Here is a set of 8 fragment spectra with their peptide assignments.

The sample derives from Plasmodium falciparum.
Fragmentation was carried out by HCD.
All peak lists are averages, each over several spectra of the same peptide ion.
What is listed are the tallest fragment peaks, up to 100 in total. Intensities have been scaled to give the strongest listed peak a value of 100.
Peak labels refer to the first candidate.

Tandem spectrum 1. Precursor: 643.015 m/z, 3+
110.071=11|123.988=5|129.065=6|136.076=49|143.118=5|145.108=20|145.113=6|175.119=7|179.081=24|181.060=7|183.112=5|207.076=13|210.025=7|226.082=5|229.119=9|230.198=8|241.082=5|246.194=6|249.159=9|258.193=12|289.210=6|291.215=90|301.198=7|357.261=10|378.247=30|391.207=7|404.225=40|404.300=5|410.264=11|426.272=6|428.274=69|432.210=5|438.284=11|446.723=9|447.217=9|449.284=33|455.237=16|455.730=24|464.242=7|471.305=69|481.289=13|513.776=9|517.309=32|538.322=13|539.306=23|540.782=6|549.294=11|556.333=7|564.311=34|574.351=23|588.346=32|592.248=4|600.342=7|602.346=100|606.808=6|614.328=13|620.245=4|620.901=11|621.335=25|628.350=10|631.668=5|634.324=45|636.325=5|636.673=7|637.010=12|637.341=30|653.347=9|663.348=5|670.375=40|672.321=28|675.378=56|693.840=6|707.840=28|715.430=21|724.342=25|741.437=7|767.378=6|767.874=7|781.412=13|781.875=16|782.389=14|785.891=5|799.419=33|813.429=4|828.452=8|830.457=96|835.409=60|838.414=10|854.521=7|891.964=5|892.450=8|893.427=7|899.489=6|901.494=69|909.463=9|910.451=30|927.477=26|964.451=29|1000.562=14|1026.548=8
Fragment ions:
| m/z | ion |
|---|---|
| 291.215 | y(1) +K[iTRAQ4plex] |
| 428.274 | y(2) +H |
| 556.333 | y(3) +Q |
| 670.375 | y(4) +N |
| 799.419 | y(5) +E |
| 927.477 | y(6) +Q |
| 464.242 | y(6)(2+) |
| 1026.548 | y(7) +V |
| 513.776 | y(7)(2+) |
| 549.294 | y(8)(2+) +A |
| 606.808 | y(9)(2+) +D |
| 663.348 | y(10)(2+) +L |
| 785.891 | y(12)(2+) +NM |
| 258.193 | b(1) +[iTRAQ4plex]-L |
| 357.261 | b(2) +V |
| 471.305 | b(3) +N |
| 602.346 | b(4) +M |
| 715.430 | b(5) +L |
| 830.457 | b(6) +D |
| 901.494 | b(7) +A |
| 1000.562 | b(8) +V |
| 410.264 | y(2)-H2O |
| 538.322 | y(3)-H2O |
| 539.306 | y(3)-NH3 |
| 653.347 | y(4)-NH3 |
| 781.412 | y(5)-H2O |
| 782.389 | y(5)-NH3 |
| 391.207 | y(5)-H2O(2+) |
| 909.463 | y(6)-H2O |
| 910.451 | y(6)-NH3 |
| 455.237 | y(6)-H2O(2+) |
| 455.730 | y(6)-NH3(2+) |
| 540.782 | y(8)-NH3(2+) |
| 813.429 | b(6)-NH3 |
| 230.198 | a(1) |
| 574.351 | a(4) |
| 637.010 | parent-H2O(3+) |
| 637.341 | parent-NH3(3+) |
| 229.119 | int. LD |
| 110.071 | H immonium |
| 145.108 | intact tag |
Candidate: [iTRAQ4plex]-LVNMLDAVQENQHK[iTRAQ4plex]
ID confidence: almost certain
Close rivals: none found
Modifications: an iTRAQ 4-plex tag on the N-terminus and an iTRAQ 4-plex tag on K14
Molecular formula: C77[13C]6H139N23[15N]2O25S
Bonds covered: 13 of 13

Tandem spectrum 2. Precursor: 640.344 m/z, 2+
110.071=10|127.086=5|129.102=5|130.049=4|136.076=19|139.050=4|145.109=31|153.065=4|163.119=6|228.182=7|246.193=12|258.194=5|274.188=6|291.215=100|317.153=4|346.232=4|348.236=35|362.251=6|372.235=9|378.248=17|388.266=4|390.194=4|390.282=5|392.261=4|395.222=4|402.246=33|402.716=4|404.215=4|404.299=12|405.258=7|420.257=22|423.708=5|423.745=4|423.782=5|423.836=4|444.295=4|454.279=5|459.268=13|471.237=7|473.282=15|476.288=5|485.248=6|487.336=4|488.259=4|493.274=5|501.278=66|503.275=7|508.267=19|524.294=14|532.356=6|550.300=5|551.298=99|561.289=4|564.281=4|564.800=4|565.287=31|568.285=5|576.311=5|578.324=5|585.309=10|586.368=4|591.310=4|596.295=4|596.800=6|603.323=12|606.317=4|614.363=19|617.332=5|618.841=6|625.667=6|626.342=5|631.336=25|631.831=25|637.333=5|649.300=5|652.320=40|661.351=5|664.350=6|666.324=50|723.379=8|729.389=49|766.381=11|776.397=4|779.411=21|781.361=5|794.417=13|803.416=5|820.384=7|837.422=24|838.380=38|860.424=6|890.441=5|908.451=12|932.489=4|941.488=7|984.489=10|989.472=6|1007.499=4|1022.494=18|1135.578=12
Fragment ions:
| m/z | ion |
|---|---|
| 291.215 | y(1) +K[iTRAQ4plex] |
| 420.257 | y(2) +E |
| 551.298 | y(3) +M |
| 666.324 | y(4) +D |
| 779.411 | y(5) +L |
| 908.451 | y(6) +E |
| 1022.494 | y(7) +N |
| 258.194 | b(1) +[iTRAQ4plex]-L |
| 372.235 | b(2) +N |
| 501.278 | b(3) +E |
| 614.363 | b(4) +L |
| 729.389 | b(5) +D |
| 860.424 | b(6) +M |
| 989.472 | b(7) +E |
| 274.188 | y(1)-NH3 |
| 402.246 | y(2)-H2O |
| 649.300 | y(4)-NH3 |
| 890.441 | y(6)-H2O |
| 473.282 | a(3) |
| 586.368 | a(4) |
| 631.336 | parent-H2O(2+) |
| 631.831 | parent-NH3(2+) |
| 145.109 | intact tag |
Candidate: [iTRAQ4plex]-LNELDMEK[iTRAQ4plex]
ID confidence: almost certain
Close rivals: none found
Modifications: an iTRAQ 4-plex tag on the N-terminus and an iTRAQ 4-plex tag on K8
Molecular formula: C49[13C]6H94N12[15N]2O18S
Bonds covered: 7 of 7

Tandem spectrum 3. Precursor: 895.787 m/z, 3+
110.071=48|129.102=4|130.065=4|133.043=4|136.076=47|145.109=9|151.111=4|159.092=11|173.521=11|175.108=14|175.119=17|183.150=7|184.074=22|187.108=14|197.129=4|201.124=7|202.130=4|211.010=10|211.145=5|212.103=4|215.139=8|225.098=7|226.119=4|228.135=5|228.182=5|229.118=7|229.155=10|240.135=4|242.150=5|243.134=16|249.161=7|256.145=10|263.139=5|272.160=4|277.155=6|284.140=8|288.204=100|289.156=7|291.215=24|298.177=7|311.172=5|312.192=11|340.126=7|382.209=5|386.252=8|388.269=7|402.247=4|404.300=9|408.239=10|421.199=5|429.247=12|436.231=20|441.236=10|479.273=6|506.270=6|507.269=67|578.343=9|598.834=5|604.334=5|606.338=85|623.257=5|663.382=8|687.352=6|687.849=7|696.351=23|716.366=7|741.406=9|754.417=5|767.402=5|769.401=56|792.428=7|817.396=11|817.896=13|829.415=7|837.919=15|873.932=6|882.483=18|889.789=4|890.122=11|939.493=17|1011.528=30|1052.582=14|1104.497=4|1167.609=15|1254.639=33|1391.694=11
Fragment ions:
| m/z | ion |
|---|---|
| 175.119 | y(1) +R |
| 288.204 | y(2) +L |
| 663.382 | y(5) +FLD |
| 792.428 | y(6) +E |
| 939.493 | y(7) +F |
| 1052.582 | y(8) +I |
| 1167.609 | y(9) +D |
| 1254.639 | y(10) +S |
| 1391.694 | y(11) +H |
| 696.351 | y(11)(2+) |
| 837.919 | y(13)(2+) +PW |
| 202.130 | b(1) +[iTRAQ4plex]-G |
| 436.231 | b(3) +SF |
| 507.269 | b(4) +A |
| 606.338 | b(5) +V |
| 769.401 | b(6) +Y |
| 882.483 | b(7) +I |
| 1011.528 | b(8) +E |
| 716.366 | b(11)(2+) +PWH |
| 817.396 | b(13)(2+) +SD |
| 873.932 | b(14)(2+) +I |
| 687.352 | y(11)-H2O(2+) |
| 687.849 | y(11)-NH3(2+) |
| 829.415 | y(13)-NH3(2+) |
| 408.239 | a(3) |
| 479.273 | a(4) |
| 578.343 | a(5) |
| 741.406 | a(6) |
| 889.789 | parent-H2O(3+) |
| 890.122 | parent-NH3(3+) |
| 201.124 | int. DI-CO |
| 215.139 | int. IE-CO |
| 225.098 | int. HS |
| 229.118 | int. DI |
| 243.134 | int. IE |
| 249.161 | int. YI-CO |
| 256.145 | int. PW-CO |
| 263.139 | int. VY |
| 277.155 | int. YI |
| 284.140 | int. PW |
| 340.126 | int. HSD |
| 421.199 | int. PWH |
| 623.257 | int. PWHSD |
| 110.071 | H immonium |
| 136.076 | Y immonium |
| 159.092 | W immonium |
| 145.109 | intact tag |
| 817.896 | b(13)(2+) isotope |
Candidate: [iTRAQ4plex]-GSFAVYIEPWHSDIFEFLDLR
ID confidence: almost certain
Close rivals: none found
Modifications: an iTRAQ 4-plex tag on the N-terminus
Molecular formula: C126[13C]3H181N28[15N]O34
Bonds covered: 16 of 20

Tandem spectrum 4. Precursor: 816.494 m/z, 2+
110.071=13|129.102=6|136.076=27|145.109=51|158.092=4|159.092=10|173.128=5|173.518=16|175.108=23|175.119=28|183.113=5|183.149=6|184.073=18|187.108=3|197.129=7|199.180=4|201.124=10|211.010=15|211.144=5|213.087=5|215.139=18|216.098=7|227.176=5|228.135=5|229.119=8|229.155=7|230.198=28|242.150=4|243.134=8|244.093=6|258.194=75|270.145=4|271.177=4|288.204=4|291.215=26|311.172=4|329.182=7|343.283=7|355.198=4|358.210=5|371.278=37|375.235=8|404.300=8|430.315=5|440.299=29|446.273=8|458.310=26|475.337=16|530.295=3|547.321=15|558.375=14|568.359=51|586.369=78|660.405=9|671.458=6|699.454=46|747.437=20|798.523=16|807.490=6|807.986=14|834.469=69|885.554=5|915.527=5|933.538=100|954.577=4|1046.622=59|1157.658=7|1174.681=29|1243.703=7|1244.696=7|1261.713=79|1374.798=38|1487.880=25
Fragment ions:
| m/z | ion |
|---|---|
| 175.119 | y(1) +R |
| 288.204 | y(2) +L |
| 375.235 | y(3) +S |
| 446.273 | y(4) +A |
| 547.321 | y(5) +T |
| 660.405 | y(6) +I |
| 747.437 | y(7) +S |
| 834.469 | y(8) +S |
| 933.538 | y(9) +V |
| 1046.622 | y(10) +I |
| 1174.681 | y(11) +Q |
| 1261.713 | y(12) +S |
| 1374.798 | y(13) +I |
| 258.194 | b(1) +[iTRAQ4plex]-L |
| 371.278 | b(2) +I |
| 458.310 | b(3) +S |
| 586.369 | b(4) +Q |
| 699.454 | b(5) +I |
| 798.523 | b(6) +V |
| 885.554 | b(7) +S |
| 158.092 | y(1)-NH3 |
| 271.177 | y(2)-NH3 |
| 358.210 | y(3)-NH3 |
| 530.295 | y(5)-NH3 |
| 915.527 | y(9)-H2O |
| 1157.658 | y(11)-NH3 |
| 1243.703 | y(12)-H2O |
| 1244.696 | y(12)-NH3 |
| 440.299 | b(3)-H2O |
| 568.359 | b(4)-H2O |
| 954.577 | b(8)-H2O |
| 230.198 | a(1) |
| 343.283 | a(2) |
| 430.315 | a(3) |
| 558.375 | a(4) |
| 671.458 | a(5) |
| 807.490 | parent-H2O(2+) |
| 807.986 | parent-NH3(2+) |
| 173.128 | int. IS-CO |
| 183.113 | int. IS-H2O |
| 187.108 | int. VS |
| 197.129 | int. IT-H2O |
| 201.124 | int. IS |
| 215.139 | int. IT |
| 216.098 | int. SQ |
| 242.150 | int. QI |
| 311.172 | int. ISQ-H2O |
| 329.182 | int. ISQ |
| 145.109 | intact tag |
Candidate: [iTRAQ4plex]-LISQIVSSITASLR
ID confidence: almost certain
Close rivals: none found
Modifications: an iTRAQ 4-plex tag on the N-terminus
Molecular formula: C69[13C]3H130N19[15N]O22
Bonds covered: 13 of 13

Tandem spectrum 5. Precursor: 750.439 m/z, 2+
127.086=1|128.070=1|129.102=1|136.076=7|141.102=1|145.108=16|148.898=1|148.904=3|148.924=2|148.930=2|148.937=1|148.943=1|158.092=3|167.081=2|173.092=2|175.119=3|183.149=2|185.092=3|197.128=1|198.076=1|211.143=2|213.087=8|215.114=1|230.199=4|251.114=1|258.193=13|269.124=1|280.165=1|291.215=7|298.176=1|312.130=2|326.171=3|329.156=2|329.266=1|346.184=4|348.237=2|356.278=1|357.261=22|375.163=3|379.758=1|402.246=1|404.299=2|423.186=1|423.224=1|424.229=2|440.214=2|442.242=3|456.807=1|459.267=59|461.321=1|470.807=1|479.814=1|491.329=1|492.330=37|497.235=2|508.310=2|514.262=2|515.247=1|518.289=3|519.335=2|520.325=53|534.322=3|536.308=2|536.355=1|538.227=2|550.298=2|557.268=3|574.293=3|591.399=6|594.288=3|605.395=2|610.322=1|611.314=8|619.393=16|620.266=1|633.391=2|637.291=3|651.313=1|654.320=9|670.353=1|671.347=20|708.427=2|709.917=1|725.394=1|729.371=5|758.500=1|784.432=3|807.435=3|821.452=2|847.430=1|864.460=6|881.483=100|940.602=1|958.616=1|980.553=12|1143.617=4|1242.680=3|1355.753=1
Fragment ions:
| m/z | ion |
|---|---|
| 175.119 | y(1) +R |
| 346.184 | y(3) +NG |
| 459.267 | y(4) +I |
| 574.293 | y(5) +D |
| 671.347 | y(6) +P |
| 784.432 | y(7) +L |
| 881.483 | y(8) +P |
| 980.553 | y(9) +V |
| 1143.617 | y(10) +Y |
| 1242.680 | y(11) +V |
| 258.193 | b(1) +[iTRAQ4plex]-I |
| 357.261 | b(2) +V |
| 520.325 | b(3) +Y |
| 619.393 | b(4) +V |
| 158.092 | y(1)-NH3 |
| 215.114 | y(2)-NH3 |
| 329.156 | y(3)-NH3 |
| 442.242 | y(4)-NH3 |
| 557.268 | y(5)-NH3 |
| 654.320 | y(6)-NH3 |
| 864.460 | y(8)-NH3 |
| 230.199 | a(1) |
| 329.266 | a(2) |
| 492.330 | a(3) |
| 591.399 | a(4) |
| 183.149 | int. PL-CO |
| 185.092 | int. PD-CO |
| 197.128 | int. VP |
| 211.143 | int. PL |
| 213.087 | int. PD |
| 326.171 | int. LPD |
| 423.224 | int. PLPD |
| 440.214 | int. PDIN |
| 497.235 | int. PDING |
| 536.308 | int. PLPDI |
| 136.076 | Y immonium |
| 145.108 | intact tag |
Candidate: [iTRAQ4plex]-IVYVPLPDINGR
ID confidence: almost certain
Close rivals: none found
Modifications: an iTRAQ 4-plex tag on the N-terminus
Molecular formula: C67[13C]3H114N17[15N]O18
Bonds covered: 10 of 11

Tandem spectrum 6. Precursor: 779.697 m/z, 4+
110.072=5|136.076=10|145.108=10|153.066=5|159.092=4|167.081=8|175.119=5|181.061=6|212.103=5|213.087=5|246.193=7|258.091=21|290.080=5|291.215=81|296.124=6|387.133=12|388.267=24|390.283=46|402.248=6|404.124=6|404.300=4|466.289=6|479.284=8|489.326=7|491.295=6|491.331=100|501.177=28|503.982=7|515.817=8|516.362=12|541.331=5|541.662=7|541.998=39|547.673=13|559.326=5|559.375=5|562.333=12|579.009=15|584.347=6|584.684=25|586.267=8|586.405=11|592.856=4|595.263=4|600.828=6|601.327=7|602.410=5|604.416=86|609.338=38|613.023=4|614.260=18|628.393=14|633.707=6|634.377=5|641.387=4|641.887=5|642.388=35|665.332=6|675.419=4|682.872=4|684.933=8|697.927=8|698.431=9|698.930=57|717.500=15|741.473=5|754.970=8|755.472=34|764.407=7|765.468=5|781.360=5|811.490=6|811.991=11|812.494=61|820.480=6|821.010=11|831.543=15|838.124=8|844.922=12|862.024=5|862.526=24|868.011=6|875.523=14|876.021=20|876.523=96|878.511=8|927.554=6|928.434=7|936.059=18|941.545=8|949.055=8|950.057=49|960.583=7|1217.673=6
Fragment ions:
| m/z | ion |
|---|---|
| 291.215 | y(1) +K[iTRAQ4plex] |
| 390.283 | y(2) +V |
| 491.331 | y(3) +T |
| 604.416 | y(4) +L |
| 717.500 | y(5) +L |
| 831.543 | y(6) +N |
| 960.583 | y(7) +E |
| 1217.673 | y(9) +PC[Carbamidomethyl] |
| 609.338 | y(9)(2+) |
| 682.872 | y(10)(2+) +F |
| 515.817 | b(6)(2+) |
| 592.856 | b(8)(2+) +PG |
| 642.388 | b(9)(2+) +V |
| 698.930 | b(10)(2+) +L |
| 466.289 | b(10)(3+) |
| 755.472 | b(11)(2+) +L |
| 503.982 | b(11)(3+) |
| 812.494 | b(12)(2+) +N |
| 541.998 | b(12)(3+) |
| 876.523 | b(13)(2+) +Q |
| 584.684 | b(13)(3+) |
| 950.057 | b(14)(2+) +F |
| 633.707 | b(14)(3+) |
| 838.124 | b(19)(3+) |
| 586.405 | y(4)-H2O |
| 600.828 | y(9)-NH3(2+) |
| 868.011 | b(13)-NH3(2+) |
| 941.545 | b(14)-NH3(2+) |
| 258.091 | int. PC[Carbamidomethyl] |
| 290.080 | int. C[Carbamidomethyl]E |
| 387.133 | int. PC[Carbamidomethyl]E |
| 404.124 | int. C[Carbamidomethyl]EN |
| 501.177 | int. PC[Carbamidomethyl]EN |
| 614.260 | int. PC[Carbamidomethyl]ENL |
| 145.108 | intact tag |
| 601.327 | y(9)-NH3(2+) isotope |
Candidate: [iTRAQ4plex]-K[iTRAQ4plex]LSQERPGVLLNQFPC[Carbamidomethyl]ENLLTVK[iTRAQ4plex]
ID confidence: almost certain
Close rivals: none found
Modifications: an iTRAQ 4-plex tag on the N-terminus, an iTRAQ 4-plex tag on K1, carbamidomethylation on C16 and an iTRAQ 4-plex tag on K23
Molecular formula: C131[13C]9H235N36[15N]3O38S
Bonds covered: 15 of 22

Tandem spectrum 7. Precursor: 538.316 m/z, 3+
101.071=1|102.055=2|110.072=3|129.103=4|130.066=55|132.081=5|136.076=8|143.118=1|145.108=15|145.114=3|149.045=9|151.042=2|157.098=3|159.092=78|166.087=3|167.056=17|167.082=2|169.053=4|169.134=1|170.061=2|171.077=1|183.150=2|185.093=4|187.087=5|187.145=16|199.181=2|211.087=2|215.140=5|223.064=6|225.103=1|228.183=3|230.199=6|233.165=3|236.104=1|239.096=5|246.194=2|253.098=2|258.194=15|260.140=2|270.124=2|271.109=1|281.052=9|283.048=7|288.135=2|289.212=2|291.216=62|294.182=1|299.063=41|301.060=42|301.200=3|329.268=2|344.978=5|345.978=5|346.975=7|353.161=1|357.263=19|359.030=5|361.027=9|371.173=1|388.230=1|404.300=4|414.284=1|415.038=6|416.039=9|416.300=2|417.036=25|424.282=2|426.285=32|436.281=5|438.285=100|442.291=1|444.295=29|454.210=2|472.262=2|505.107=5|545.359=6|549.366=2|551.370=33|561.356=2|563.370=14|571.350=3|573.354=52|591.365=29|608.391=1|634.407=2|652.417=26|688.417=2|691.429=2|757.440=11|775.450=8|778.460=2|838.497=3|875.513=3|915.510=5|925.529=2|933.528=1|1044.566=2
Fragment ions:
| m/z | ion |
|---|---|
| 291.216 | y(1) +K[iTRAQ4plex] |
| 438.285 | y(2) +F |
| 551.370 | y(3) +L |
| 652.417 | y(4) +T |
| 838.497 | y(5) +W |
| 925.529 | y(6) +S |
| 258.194 | b(1) +[iTRAQ4plex]-I |
| 357.263 | b(2) +V |
| 444.295 | b(3) +S |
| 591.365 | b(4) +F |
| 688.417 | b(5) +P |
| 775.450 | b(6) +S |
| 634.407 | y(4)-H2O |
| 426.285 | b(3)-H2O |
| 573.354 | b(4)-H2O |
| 757.440 | b(6)-H2O |
| 1044.566 | b(8)-H2O |
| 230.199 | a(1) |
| 329.268 | a(2) |
| 416.300 | a(3) |
| 563.370 | a(4) |
| 157.098 | int. PS-CO |
| 167.082 | int. PS-H2O |
| 185.093 | int. PS |
| 187.145 | int. TL-CO |
| 215.140 | int. TL |
| 260.140 | int. WT-CO |
| 270.124 | int. WT-H2O |
| 288.135 | int. WT |
| 353.161 | int. PSW-H2O |
| 371.173 | int. PSW |
| 159.092 | W immonium |
| 145.108 | intact tag |
Candidate: [iTRAQ4plex]-IVSFPSWTLFK[iTRAQ4plex]
ID confidence: almost certain
Close rivals: none found
Modifications: an iTRAQ 4-plex tag on the N-terminus and an iTRAQ 4-plex tag on K11
Molecular formula: C75[13C]6H121N15[15N]2O17
Bonds covered: 10 of 10

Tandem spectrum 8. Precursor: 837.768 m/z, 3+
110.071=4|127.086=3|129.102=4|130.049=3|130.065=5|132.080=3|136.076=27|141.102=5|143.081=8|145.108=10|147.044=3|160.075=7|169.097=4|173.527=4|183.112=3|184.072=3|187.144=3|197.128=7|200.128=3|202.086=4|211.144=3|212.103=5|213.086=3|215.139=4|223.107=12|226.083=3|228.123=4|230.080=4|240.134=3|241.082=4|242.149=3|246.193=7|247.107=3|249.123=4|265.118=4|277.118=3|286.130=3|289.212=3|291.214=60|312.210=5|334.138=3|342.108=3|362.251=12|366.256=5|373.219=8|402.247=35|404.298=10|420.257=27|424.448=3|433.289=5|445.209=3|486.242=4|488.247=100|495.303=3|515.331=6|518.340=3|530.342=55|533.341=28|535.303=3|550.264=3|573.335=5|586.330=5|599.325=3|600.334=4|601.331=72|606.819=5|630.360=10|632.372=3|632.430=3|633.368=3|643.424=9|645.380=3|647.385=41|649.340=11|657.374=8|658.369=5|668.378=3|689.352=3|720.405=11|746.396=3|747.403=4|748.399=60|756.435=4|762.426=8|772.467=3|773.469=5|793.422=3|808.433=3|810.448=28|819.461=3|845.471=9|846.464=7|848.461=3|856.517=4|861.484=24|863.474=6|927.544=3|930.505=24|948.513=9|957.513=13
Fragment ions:
| m/z | ion |
|---|---|
| 291.214 | y(1) +K[iTRAQ4plex] |
| 420.257 | y(2) +E |
| 533.341 | y(3) +L |
| 647.385 | y(4) +N |
| 810.448 | y(5) +Y |
| 957.513 | y(6) +F |
| 373.219 | b(2) +[iTRAQ4plex]-LD |
| 488.247 | b(3) +D |
| 601.331 | b(4) +I |
| 748.399 | b(5) +F |
| 861.484 | b(6) +L |
| 948.513 | b(7) +S |
| 402.247 | y(2)-H2O |
| 515.331 | y(3)-H2O |
| 630.360 | y(4)-NH3 |
| 793.422 | y(5)-NH3 |
| 930.505 | b(7)-H2O |
| 573.335 | a(4) |
| 720.405 | a(5) |
| 187.144 | int. TL-CO |
| 197.128 | int. TL-H2O |
| 202.086 | int. ND-CO |
| 215.139 | int. TL |
| 230.080 | int. ND |
| 247.107 | int. YT-H2O |
| 265.118 | int. YT |
| 136.076 | Y immonium |
| 145.108 | intact tag |
Candidate: [iTRAQ4plex]-LDDIFLSYTLNDFYNLEK[iTRAQ4plex]
ID confidence: almost certain
Close rivals: none found
Modifications: an iTRAQ 4-plex tag on the N-terminus and an iTRAQ 4-plex tag on K18
Molecular formula: C112[13C]6H175N23[15N]2O35
Bonds covered: 12 of 17